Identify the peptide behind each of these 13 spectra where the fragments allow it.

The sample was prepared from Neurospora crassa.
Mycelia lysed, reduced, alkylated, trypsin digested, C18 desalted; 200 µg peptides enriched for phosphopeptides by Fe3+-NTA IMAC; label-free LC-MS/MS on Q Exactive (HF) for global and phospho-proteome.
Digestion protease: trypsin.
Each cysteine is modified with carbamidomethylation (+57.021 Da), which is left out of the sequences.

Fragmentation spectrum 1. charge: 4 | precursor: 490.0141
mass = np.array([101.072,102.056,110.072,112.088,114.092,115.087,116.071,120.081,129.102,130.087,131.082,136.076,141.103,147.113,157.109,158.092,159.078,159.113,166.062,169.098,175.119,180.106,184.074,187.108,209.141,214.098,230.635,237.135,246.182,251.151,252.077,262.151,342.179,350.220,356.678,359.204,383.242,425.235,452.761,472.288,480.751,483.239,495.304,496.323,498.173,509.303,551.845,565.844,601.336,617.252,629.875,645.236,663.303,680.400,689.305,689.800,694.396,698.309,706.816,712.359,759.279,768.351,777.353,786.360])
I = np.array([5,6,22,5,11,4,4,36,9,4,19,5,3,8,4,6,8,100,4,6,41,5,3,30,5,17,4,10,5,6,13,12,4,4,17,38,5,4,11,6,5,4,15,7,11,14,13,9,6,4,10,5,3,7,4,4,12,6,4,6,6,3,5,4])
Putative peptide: AASRPRPVS[+79.9663]LIQEIPSR
Posterior probability: 0.55
Other candidates: AAS[+79.9663]RPRPVSLIQEIPSR 0.45
Measured neutral mass: 1956.027 Da
Peak identities under the best match: y1 = 175.119, y3 = 359.204, b10-H3PO4^2 = 509.303, y2 = 262.151, b13-H3PO4^2 = 694.396, b9-H3PO4^2 = 452.761, b12-H3PO4^2 = 629.875, b11-H3PO4^2 = 565.844, Imm-E = 102.056, y4 = 472.288, y1-NH3 = 158.092, y5 = 601.336, y6-NH3 = 712.359, Imm-Q = 101.072, Imm-R-NH3 = 112.088, y3^2 = 180.106, y3-NH3 = 342.179, a2 = 115.087, y1-H2O = 157.109

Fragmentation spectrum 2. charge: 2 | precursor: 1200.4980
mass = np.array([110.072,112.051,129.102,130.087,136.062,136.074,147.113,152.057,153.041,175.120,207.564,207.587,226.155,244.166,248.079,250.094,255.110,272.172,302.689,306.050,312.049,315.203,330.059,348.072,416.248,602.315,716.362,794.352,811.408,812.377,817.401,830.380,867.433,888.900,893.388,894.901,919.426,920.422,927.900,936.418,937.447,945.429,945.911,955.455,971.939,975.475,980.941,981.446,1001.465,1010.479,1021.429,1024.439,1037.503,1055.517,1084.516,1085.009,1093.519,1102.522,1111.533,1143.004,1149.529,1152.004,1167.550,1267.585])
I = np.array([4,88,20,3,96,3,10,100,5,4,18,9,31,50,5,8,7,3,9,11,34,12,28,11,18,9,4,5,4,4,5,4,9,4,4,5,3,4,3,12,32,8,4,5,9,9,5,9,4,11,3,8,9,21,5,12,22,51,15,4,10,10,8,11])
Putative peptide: NAS[+79.9663]TDALRGS[+79.9663]PDHTTNGETAPK
Posterior probability: 0.75
Other candidates: NAS[+79.9663]TDALRGSPDHT[+79.9663]TNGETAPK 0.15; NAST[+79.9663]DALRGS[+79.9663]PDHTTNGETAPK 0.05
Measured neutral mass: 2398.981 Da
Peak identities under the best match: y2 = 244.166, y2-H2O = 226.155, y10 = 1055.517, y1-H2O = 129.102, y4 = 416.248, y3 = 315.203, y12 = 1267.585, y1 = 147.113, y19-H3PO4^2 = 975.475, y17-H3PO4^2 = 867.433, y6 = 602.315, y10-H2O = 1037.503, y19^2 = 1024.439, b3-H3PO4 = 255.110, y8 = 817.401, y7 = 716.362, Imm-H = 110.072, b8-H3PO4 = 811.408, y1-NH3 = 130.087

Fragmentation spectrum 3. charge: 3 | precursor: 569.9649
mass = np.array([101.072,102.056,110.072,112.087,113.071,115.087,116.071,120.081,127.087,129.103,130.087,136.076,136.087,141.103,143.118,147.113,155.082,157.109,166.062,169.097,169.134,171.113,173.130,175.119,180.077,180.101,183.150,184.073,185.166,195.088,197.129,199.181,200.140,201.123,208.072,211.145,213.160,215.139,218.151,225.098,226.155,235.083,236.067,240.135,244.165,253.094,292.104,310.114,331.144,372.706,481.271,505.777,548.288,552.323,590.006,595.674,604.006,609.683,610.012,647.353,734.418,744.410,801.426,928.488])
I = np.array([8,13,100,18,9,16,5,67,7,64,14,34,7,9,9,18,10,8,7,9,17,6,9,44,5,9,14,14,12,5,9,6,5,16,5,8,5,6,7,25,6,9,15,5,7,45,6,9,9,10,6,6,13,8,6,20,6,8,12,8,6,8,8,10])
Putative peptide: IM[+15.9949]KEEIFGPVCAVAK
Posterior probability: 0.90
Molecular formula: C76H126N18O22S2; Intensity explained: 29%; Cleavages seen: 6 of 14; Measured neutral mass: 1706.873 Da; Residues whose order the peaks leave open: I1-F7, C11-V13
Peak identities: Imm-F = 120.081, y1-H2O = 129.103, y1 = 147.113, y2-NH3 = 201.123, y1-NH3 = 130.087, Imm-E = 102.056, y5 = 548.288, y7^2 = 372.706, b2-CH4SO = 197.129, y7 = 744.410, y8 = 801.426, y6 = 647.353, y2 = 218.151, y2-H2O = 200.140

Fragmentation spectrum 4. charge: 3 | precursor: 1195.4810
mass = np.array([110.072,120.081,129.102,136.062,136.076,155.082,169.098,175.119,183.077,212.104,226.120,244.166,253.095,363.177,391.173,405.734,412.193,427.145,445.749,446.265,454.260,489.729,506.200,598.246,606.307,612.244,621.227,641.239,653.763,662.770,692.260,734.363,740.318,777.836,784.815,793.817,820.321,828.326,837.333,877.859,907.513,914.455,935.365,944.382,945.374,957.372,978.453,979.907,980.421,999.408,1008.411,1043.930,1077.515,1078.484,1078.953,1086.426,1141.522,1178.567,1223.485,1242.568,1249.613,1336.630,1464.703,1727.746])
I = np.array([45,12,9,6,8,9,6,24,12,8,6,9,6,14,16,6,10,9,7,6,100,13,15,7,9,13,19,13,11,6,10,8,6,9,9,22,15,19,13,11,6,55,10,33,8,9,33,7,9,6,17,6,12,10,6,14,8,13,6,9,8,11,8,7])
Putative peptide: [+42.0106]-S[+79.9663]AAHDDAQHEHTFDSVDAGASATYPM[+15.9949]QCSALR
Posterior probability: 0.90
Molecular formula: C144H215N44O58PS2; Intensity explained: 59%; Cleavages seen: 7 of 31; Measured neutral mass: 3583.421 Da; Residues whose order the peaks leave open: S1-A22, P25-M26, S29-L31
Peak identities: y8-CH4SO = 914.455, Imm-H = 110.072, b17-H3PO4^2 = 944.382, y8 = 978.453, y1 = 175.119, b14-H3PO4^2 = 793.817, b6-H3PO4 = 621.227, b19-H3PO4^2 = 1008.411, b4-H3PO4 = 391.173, b8-H3PO4 = 820.321, b5-H3PO4 = 506.200, b10-H3PO4 = 1086.426, y8^2 = 489.729, b15-H3PO4^2 = 837.333, b11-H3PO4^2 = 612.244, y10-CH4SO = 1178.567, y9-CH4SO = 1077.515, Imm-F = 120.081, b2-H3PO4 = 183.077, y12-CH4SO = 1336.630, b7-H3PO4 = 692.260, y10 = 1242.568, b9-H3PO4 = 957.372, y5 = 606.307, Imm-Y = 136.076, y14-CH4SO = 1464.703, y6 = 734.363, y9 = 1141.522, b18-H3PO4^2 = 979.907, b12-H3PO4^2 = 662.770, b11-H3PO4 = 1223.485, int(HD) = 253.095, b20-H3PO4^2 = 1043.930, y4 = 446.265

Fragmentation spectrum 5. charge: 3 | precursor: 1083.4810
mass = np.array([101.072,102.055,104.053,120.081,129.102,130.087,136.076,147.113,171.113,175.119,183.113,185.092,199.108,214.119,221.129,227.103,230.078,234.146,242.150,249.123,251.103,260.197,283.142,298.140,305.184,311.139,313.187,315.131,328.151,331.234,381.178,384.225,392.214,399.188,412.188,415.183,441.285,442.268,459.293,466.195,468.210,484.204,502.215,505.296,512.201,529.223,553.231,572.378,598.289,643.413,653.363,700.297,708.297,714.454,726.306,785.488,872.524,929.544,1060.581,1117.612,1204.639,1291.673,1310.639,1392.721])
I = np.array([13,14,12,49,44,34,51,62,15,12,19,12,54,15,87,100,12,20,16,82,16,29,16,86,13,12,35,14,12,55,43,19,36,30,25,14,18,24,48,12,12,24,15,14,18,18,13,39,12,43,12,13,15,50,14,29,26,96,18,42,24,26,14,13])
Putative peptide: TFYSSSAFS[+79.9663]PSSETPEATSSGMGSAAALQALK
Posterior probability: 0.45
Other candidates: TFYSSSAFSPSSET[+79.9663]PEATSSGMGSAAALQALK 0.15; TFYSSS[+79.9663]AFSPSSETPEATSSGMGSAAALQALK 0.10; TFYSS[+79.9663]SAFSPSSETPEATSSGMGSAAALQALK 0.10
Measured neutral mass: 3247.421 Da
Peak identities under the best match: int(PE) = 227.103, y10 = 929.544, a2 = 221.129, int(PEA) = 298.140, b2 = 249.123, y1 = 147.113, y3 = 331.234, int(TP) = 199.108, Imm-Y = 136.076, y7 = 714.454, Imm-F = 120.081, y4 = 459.293, y1-H2O = 129.102, y6 = 643.413, y12 = 1117.612, y5 = 572.378, int(ALQ) = 313.187, y1-NH3 = 130.087, int(TPEA) = 399.188, y8 = 785.488, y2 = 260.197, y14 = 1291.673, y9 = 872.524, b3 = 412.188, y13 = 1204.639, y4-NH3 = 442.268, int(AALQ) = 384.225, y4-H2O = 441.285, y11 = 1060.581, int(LQ) = 242.150, int(YS) = 251.103, int(PSSET) = 502.215, int(TP-CO) = 171.113, int(AAA) = 214.119, b7-H2O = 726.306, Imm-E = 102.055, int(SETP) = 415.183, y15 = 1392.721, Imm-Q = 101.072, int(FY) = 311.139, int(ETP) = 328.151, Imm-M = 104.053, int(PS) = 185.092

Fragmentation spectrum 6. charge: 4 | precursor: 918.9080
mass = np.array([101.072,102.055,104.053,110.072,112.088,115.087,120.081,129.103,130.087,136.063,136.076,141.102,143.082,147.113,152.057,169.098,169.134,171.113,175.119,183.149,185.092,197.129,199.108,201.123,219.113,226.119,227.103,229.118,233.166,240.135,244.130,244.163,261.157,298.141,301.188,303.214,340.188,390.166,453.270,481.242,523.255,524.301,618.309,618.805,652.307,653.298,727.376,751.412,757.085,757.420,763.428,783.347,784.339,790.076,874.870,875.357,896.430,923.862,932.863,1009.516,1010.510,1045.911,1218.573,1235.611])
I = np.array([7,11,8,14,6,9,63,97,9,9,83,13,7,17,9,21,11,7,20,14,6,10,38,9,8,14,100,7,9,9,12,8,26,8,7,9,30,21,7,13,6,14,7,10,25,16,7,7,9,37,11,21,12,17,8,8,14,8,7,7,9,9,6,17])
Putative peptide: LDMKDEDRTNTFCGT[+79.9663]PEYLAPELLMGNGYNK
Posterior probability: 0.50
Other candidates: LDMKDEDRTNT[+79.9663]FCGTPEYLAPELLMGNGYNK 0.25; LDMKDEDRT[+79.9663]NTFCGTPEYLAPELLMGNGYNK 0.15
Measured neutral mass: 3671.603 Da
Peak identities under the best match: y1-H2O = 129.103, Imm-Y = 136.076, Imm-F = 120.081, int(PEL) = 340.188, y2 = 261.157, y6 = 652.307, int(PEY) = 390.166, y7 = 783.347, y1 = 147.113, y11 = 1235.611, y8 = 896.430, y4 = 481.242, y2-NH3 = 244.130, Imm-E = 102.055, y11^2 iso1 = 618.805, a2 = 201.123, y1-NH3 = 130.087, b17^2 = 1045.911, b15-H2O^2 = 923.862, Imm-M = 104.053, int(APE) = 298.141, b15^2 = 932.863, int(PELL) = 453.270, y11^2 = 618.309, y9 = 1009.516, b2 = 229.118, Imm-R-NH3 = 112.088, y11-NH3 = 1218.573

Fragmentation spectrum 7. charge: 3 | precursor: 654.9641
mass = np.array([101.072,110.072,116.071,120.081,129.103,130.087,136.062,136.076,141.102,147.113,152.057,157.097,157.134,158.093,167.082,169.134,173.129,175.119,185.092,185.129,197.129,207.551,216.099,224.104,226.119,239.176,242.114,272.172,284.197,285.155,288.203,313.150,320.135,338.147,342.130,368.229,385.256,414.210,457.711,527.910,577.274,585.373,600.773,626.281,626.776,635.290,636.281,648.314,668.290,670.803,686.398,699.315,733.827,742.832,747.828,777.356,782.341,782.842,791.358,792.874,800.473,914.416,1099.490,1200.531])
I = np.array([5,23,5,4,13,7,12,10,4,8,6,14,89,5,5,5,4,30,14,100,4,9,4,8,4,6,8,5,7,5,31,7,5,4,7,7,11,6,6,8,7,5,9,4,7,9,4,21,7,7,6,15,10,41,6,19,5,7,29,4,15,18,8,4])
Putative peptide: AIVPSGAS[+79.9663]TGQHEACELR
Posterior probability: 0.98
Molecular formula: C77H128N25O31PS; Intensity explained: 71%; Cleavages seen: 10 of 17; Measured neutral mass: 1961.870 Da; Residues whose order the peaks leave open: A1-I2, P4-S8, G10-Q11, C15-E16
Peak identities: b2 = 185.129, a2 = 157.134, y14-H3PO4^2 = 742.832, y2 = 288.203, y1 = 175.119, y15-H3PO4^2 = 791.358, Imm-H = 110.072, y5 = 648.314, y6 = 777.356, y7 = 914.416, y13-H3PO4^2 = 699.315, int(PS) = 185.092, int(PS-CO) = 157.097, y10^2 = 600.773, y11-H3PO4^2 = 635.290, y9 = 1099.490, int(PSG) = 242.114, int(PSG-H2O) = 224.104, y12-H3PO4^2 = 670.803, y4 = 577.274, b3 = 284.197, int(PSGA) = 313.150, y7^2 = 457.711, int(VP-CO) = 169.134, int(PS-H2O) = 167.082, int(HEA-H2O) = 320.135, y1-NH3 = 158.093, Imm-Q = 101.072, int(HEA) = 338.147, int(SGA) = 216.099, int(VP) = 197.129

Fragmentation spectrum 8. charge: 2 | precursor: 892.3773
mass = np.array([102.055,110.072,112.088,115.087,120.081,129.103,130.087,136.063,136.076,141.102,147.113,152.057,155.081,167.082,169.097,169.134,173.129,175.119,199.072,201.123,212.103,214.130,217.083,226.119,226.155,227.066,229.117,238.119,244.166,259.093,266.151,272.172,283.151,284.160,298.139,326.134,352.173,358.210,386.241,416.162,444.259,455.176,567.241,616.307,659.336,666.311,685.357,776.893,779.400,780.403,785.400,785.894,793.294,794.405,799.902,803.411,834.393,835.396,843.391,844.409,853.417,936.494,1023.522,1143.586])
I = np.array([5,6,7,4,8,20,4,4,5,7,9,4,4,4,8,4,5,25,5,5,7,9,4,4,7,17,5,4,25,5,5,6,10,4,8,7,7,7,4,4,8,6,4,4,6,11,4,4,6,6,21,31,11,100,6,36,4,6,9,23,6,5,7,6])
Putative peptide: RGS[+79.9663]S[+79.9663]NVSGVSSGFLNR
Posterior probability: 0.75
Other candidates: RGS[+79.9663]SNVS[+79.9663]GVSSGFLNR 0.10
Measured neutral mass: 1782.740 Da
Peak identities under the best match: y1 = 175.119, b3-H3PO4 = 283.151, prec-H3PO4^2 = 843.391, b2 = 214.130, Imm-F = 120.081, Imm-R-NH3 = 112.088, y10 = 1023.522, y7 = 780.403, y9 = 936.494

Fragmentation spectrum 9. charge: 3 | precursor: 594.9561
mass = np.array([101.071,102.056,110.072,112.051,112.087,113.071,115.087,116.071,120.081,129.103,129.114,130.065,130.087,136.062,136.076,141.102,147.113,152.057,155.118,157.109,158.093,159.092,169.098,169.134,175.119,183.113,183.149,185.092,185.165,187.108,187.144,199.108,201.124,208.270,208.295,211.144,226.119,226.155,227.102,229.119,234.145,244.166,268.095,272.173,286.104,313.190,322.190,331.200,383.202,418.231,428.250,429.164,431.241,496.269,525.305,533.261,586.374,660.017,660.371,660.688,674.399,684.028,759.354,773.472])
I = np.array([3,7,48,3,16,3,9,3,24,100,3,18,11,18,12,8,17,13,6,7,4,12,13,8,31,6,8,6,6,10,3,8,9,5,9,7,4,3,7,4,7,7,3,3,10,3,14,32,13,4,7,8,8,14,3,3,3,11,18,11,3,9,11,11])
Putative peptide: KYDLDFKNPESDPSK
Posterior probability: 0.90
Molecular formula: C79H119N19O28; Intensity explained: 32%; Cleavages seen: 5 of 14; Measured neutral mass: 1781.846 Da; Residues whose order the peaks leave open: K1-N8, P9-E10, S11-D12
Peak identities: y1-H2O = 129.103, y3 = 331.200, Imm-F = 120.081, y1 = 147.113, Imm-Y = 136.076, y7 = 759.354, y1-NH3 = 130.087, Imm-E = 102.056, y2 = 234.145, y5 = 533.261, y3-H2O = 313.190

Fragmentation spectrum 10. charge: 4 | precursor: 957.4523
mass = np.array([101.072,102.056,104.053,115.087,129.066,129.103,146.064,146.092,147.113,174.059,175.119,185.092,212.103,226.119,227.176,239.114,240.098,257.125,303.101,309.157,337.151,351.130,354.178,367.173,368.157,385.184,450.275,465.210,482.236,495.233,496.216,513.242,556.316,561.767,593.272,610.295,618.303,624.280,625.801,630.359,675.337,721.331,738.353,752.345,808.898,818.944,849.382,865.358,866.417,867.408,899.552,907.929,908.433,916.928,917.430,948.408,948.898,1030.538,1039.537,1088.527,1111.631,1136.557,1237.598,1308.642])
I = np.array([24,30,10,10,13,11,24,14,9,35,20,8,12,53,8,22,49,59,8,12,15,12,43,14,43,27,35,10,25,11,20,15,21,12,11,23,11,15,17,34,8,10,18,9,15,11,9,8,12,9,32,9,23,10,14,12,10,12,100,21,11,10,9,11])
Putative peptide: [+42.0106]-MEPQQQQQQQQQVPSEQSLQQS[+79.9663]PDLRPASLSR
Posterior probability: 0.50
Other candidates: [+42.0106]-MEPQQQQQQQQQVPSEQS[+79.9663]LQQSPDLRPASLSR 0.40
Measured neutral mass: 3825.780 Da
Peak identities under the best match: y19-H3PO4^2 = 1039.537, int(PQQ) = 354.178, y8^2 = 450.275, b1 = 174.059, y6 = 630.359, y8 = 899.552, Imm-E = 102.056, int(QQQ) = 385.184, int(PQQQ) = 482.236, a1 = 146.064, Imm-Q = 101.072, int(PQQQQ) = 610.295, y19^2 = 1088.527, y10^2 = 556.316, y1 = 175.119, int(PQQQQQ) = 738.353, int(QQQQ) = 513.242, y15-H3PO4^2 = 818.944, y10 = 1111.631, Imm-M = 104.053, b2 = 303.101

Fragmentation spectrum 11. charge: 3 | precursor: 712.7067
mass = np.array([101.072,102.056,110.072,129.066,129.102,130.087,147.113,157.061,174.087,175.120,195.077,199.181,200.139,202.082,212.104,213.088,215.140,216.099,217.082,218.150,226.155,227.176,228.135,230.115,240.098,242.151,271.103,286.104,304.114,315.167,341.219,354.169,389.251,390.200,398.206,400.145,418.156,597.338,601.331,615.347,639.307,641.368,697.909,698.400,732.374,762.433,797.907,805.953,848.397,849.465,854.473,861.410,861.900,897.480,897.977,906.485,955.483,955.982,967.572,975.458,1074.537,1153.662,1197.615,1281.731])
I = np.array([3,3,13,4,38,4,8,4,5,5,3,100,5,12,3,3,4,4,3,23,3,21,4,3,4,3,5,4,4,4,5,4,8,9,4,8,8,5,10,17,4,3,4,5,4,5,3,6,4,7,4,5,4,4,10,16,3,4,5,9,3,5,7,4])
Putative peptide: LINSSEIQSVLRT[+79.9663]PKGDAK
Posterior probability: 0.98
Molecular formula: C88H155N26O33P; Intensity explained: 71%; Cleavages seen: 6 of 18; Measured neutral mass: 2135.098 Da; Residues whose order the peaks leave open: S4-T13, P14-K15, G16-D17
Peak identities: a2 = 199.181, y1-H2O = 129.102, y2 = 218.150, b2 = 227.176, y6 = 615.347, y17-H3PO4^2 = 906.485, int(NS) = 202.082, y4 = 390.200, y1 = 147.113, int(NSSE) = 418.156, y16-H3PO4^2 = 849.465, y15-H3PO4^2 = 805.953, y11-H3PO4 = 1153.662, y2-H2O = 200.139, int(NS-CO) = 174.087, y9-H3PO4 = 967.572, y14-H3PO4^2 = 762.433, b3 = 341.219, y6-H2O = 597.338, y1-NH3 = 130.087, int(IN) = 228.135, y17^2 iso1 = 955.982, y12-H3PO4 = 1281.731, int(SSE) = 304.114, int(SSE-H2O) = 286.104, int(PKGD) = 398.206, y3-H2O = 315.167, int(QS) = 216.099, y13-H3PO4^2 = 697.909, Imm-Q = 101.072, int(SE) = 217.082, int(PK) = 226.155, y12-H3PO4^2 = 641.368, Imm-E = 102.056, y17^2 = 955.483, int(IQ) = 242.151

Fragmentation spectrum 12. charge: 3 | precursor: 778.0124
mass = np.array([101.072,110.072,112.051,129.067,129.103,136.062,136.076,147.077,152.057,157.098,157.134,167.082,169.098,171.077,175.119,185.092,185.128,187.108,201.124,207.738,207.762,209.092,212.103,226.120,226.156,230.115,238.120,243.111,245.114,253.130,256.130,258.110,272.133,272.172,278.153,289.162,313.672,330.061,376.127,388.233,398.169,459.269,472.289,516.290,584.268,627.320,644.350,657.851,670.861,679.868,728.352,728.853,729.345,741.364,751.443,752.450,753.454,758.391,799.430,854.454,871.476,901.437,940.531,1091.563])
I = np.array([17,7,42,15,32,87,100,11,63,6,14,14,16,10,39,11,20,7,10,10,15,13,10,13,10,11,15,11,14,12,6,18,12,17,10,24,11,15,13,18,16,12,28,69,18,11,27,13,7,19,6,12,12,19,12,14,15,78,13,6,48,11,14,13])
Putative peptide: SSTAS[+79.9663]PASTQAGDGYLNQGAVNR
Posterior probability: 0.65
Other candidates: S[+79.9663]STASPASTQAGDGYLNQGAVNR 0.10; SS[+79.9663]TASPASTQAGDGYLNQGAVNR 0.05; SST[+79.9663]ASPASTQAGDGYLNQGAVNR 0.05
Measured neutral mass: 2331.015 Da
Peak identities under the best match: Imm-Y = 136.076, y7 = 758.391, y5 = 516.290, y8 = 871.476, y1 = 175.119, y6 = 644.350, y2 = 289.162, y7-NH3 = 741.364, b7-H3PO4 = 584.268, b3-H2O = 258.110, y3 = 388.233, Imm-Q = 101.072, int(PA) = 169.098, int(PAS-H2O) = 238.120, int(AG) = 129.067, y10 = 1091.563, y2-NH3 = 272.133, y4 = 459.269, y18-NH3^2 = 901.437, a2 = 147.077, int(TQ) = 230.115, y6-NH3 = 627.320, int(NQ) = 243.111, int(TQ-H2O) = 212.103, y8-NH3 = 854.454, int(PAS) = 256.130

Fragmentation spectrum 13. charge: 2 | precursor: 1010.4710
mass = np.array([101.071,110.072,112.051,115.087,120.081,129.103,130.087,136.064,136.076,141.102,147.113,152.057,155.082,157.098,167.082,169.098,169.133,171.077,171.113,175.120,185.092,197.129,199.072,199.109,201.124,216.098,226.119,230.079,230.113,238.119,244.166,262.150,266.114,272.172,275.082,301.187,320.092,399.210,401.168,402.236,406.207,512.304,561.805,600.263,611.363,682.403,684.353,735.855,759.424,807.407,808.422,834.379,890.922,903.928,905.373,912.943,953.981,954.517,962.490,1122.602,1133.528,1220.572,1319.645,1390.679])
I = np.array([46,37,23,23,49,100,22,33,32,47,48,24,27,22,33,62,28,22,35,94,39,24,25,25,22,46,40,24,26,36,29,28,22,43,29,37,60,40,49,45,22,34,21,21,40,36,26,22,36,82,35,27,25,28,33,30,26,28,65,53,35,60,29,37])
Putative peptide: AANCGGVAVSGLEMAQNSQR
Posterior probability: 0.90
Molecular formula: C79H134N28O30S2; Intensity explained: 15%; Cleavages seen: 6 of 19; Measured neutral mass: 2018.927 Da; Residues whose order the peaks leave open: A1-V7, G11-E13, M14-Q19
Peak identities: y1 = 175.120, y11 = 1220.572, Imm-Q = 101.071, y13 = 1390.679, y10 = 1133.528, y12 = 1319.645, y7 = 834.379, a2 = 115.087